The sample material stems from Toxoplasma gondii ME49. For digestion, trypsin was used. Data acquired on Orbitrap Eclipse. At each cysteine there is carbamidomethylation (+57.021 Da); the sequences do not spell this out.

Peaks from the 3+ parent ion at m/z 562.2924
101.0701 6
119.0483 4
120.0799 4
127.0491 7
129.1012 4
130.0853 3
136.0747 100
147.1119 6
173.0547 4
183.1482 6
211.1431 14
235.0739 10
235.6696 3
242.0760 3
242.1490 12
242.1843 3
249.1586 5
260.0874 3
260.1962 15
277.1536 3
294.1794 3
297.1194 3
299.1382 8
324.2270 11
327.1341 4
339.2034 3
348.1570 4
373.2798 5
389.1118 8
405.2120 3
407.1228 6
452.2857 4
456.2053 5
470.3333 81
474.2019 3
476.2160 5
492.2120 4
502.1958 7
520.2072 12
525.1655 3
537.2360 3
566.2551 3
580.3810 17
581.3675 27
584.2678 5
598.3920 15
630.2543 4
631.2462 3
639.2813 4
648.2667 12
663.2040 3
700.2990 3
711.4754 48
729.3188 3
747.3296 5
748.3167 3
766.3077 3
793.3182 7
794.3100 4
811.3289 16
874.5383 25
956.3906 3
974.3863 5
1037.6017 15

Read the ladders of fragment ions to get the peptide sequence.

Neutral mass 1683.855 Da (precursor m/z 562.2924, 3+).

y series (read from the C-terminus; start 19.018, water plus a proton):
y1 147.1119: +128.0941 = K
y2 260.1962: +113.0843 = L/I
y3 373.2798: +113.0836 = L/I
y4 470.3333: +97.0535 = P
y5 598.3920: +128.0587 = Q
y6 711.4754: +113.0834 = L/I
y7 874.5383: +163.0629 = Y
y8 1037.6017: +163.0634 = Y
Spacing between the final y ion and MH+: 647.26 = a stretch of undetermined residues

For the b series, read from the N-terminus and start from a proton (1.007):
b2 173.0547: +172.0474 = possibly D + G
b3 260.0874: +87.0327 = S
b4 407.1228: +147.0354 = M(+15.99)
b5 520.2072: +113.0844 = L/I
b6 648.2667: +128.0595 = Q
b7 811.3289: +163.0622 = Y
b8 974.3863: +163.0574 = Y

These singly charged ions give only part of the sequence: <172.0474>SM(ox)LQYYLQPLLK. Leu and Ile weigh the same, so both are written L.

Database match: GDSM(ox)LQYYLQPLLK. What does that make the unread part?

GD weighs 172.048, for the gap of 172.0474.
Total: 1683.854 Da calculated, 1683.855 Da from the precursor.

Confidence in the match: 99%
What each peak is: y1 (147.1119); y2 (260.1962); y3 (373.2798); y4 (470.3333); y4++ (235.6696); y5 (598.3920); y6 (711.4754); y7 (874.5383); y8 (1037.6017); b2 (173.0547); b3 (260.0874); b4 (407.1228); b5 (520.2072); b6 (648.2667); b7 (811.3289); b8 (974.3863); y1-H2O (129.1012); y1-NH3 (130.0853); y2-H2O (242.1843); y5-NH3 (581.3675); b3-H2O (242.0760); b4-H2O (389.1118); b5-CH4SO (456.2053); b5-H2O (502.1958); b6-CH4SO (584.2678); b6-H2O (630.2543); b7-CH4SO (747.3296); b7-H2O (793.3182); a5 (492.2120); int PL-CO (183.1482); int PL (211.1431); int SM(ox) (235.0739); int LQ (242.1490); int YL-CO (249.1586); int YL (277.1536); int YY-CO (299.1382); int PLL (324.2270); int YY (327.1341); int LQP (339.2034); int SM(ox)L (348.1570); int LQY (405.2120); int LQPL (452.2857); int SM(ox)LQ (476.2160); immonium Q (101.0701); immonium Y (136.0747)